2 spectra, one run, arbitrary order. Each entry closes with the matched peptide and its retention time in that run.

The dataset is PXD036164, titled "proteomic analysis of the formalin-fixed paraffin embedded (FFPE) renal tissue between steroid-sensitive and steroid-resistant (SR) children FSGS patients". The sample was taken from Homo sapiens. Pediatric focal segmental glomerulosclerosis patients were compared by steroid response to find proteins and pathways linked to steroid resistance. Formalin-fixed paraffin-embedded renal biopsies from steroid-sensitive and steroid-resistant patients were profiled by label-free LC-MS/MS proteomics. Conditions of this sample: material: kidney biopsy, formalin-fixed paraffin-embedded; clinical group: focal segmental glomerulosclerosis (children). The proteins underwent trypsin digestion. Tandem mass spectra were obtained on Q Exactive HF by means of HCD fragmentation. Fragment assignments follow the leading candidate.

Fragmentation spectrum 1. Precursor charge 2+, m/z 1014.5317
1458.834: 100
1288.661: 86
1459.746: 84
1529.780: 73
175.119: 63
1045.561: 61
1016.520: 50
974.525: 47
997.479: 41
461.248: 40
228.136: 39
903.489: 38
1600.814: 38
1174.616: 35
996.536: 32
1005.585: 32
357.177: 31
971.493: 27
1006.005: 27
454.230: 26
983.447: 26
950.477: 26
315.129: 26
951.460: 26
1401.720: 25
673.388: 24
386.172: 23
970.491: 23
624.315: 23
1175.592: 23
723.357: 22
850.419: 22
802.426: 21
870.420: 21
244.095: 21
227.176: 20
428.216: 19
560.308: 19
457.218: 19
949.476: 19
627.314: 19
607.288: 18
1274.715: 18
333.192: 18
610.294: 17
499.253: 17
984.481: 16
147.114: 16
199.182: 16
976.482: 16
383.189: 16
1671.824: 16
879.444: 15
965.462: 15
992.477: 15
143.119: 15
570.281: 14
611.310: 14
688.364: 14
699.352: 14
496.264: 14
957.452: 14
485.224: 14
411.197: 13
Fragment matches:
ion	m/z
y1 +R	175.119
y3 +AS	333.192
y4 +Q	461.248
y5 +V	560.308
y6 +L	673.388
y7 +E	802.426
y8 +T	903.489
y9 +A	974.525
y10 +A	1045.561
y11 +Q[Deamidated]	1174.616
y12 +N	1288.661
y13 +L	1401.720
y15 +AG	1529.780
y16 +A	1600.814
b2 +LN	228.136
b3 +E	357.177
b4 +A	428.216
b5 +A	499.253
b6 +A	570.281
b7 +G	627.314
y19-NH3++	949.476
b7-NH3	610.294
b8-NH3	723.357
b10-H2O	965.462
precursor-NH3++	1006.005
internal-NE	244.095
internal-NEA	315.129
Leading candidate: LNEAAAGLNQ[Deamidated]AATELVQASR - 95%
RT: 45.9 min

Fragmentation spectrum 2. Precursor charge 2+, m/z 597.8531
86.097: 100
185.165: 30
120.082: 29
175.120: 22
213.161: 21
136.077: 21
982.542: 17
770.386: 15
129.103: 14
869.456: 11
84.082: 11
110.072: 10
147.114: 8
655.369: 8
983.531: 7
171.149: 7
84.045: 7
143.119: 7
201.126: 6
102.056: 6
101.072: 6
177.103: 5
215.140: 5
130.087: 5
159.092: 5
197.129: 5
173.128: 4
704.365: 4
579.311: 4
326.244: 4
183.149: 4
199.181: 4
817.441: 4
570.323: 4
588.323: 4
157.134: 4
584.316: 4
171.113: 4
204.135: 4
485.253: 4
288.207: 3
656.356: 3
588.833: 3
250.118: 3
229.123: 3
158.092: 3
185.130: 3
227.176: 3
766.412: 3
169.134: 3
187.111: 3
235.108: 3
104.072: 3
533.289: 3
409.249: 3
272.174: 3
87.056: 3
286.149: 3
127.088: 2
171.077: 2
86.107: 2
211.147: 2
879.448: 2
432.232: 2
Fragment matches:
ion	m/z
y1 +R	175.120
y3 +YF	485.253
y4 +V	584.316
y6 +N[Deamidated]A	770.386
y7 +V	869.456
y8 +L	982.542
b2 +LV	213.161
b3 +L	326.244
y1-NH3	158.092
a2	185.165
internal-AV-CO	143.119
internal-AV	171.113
imm L/I	86.097
imm F	120.082
imm Y	136.077
Leading candidate: LVLVN[Deamidated]AVYFR - 99%
RT: 51.5 min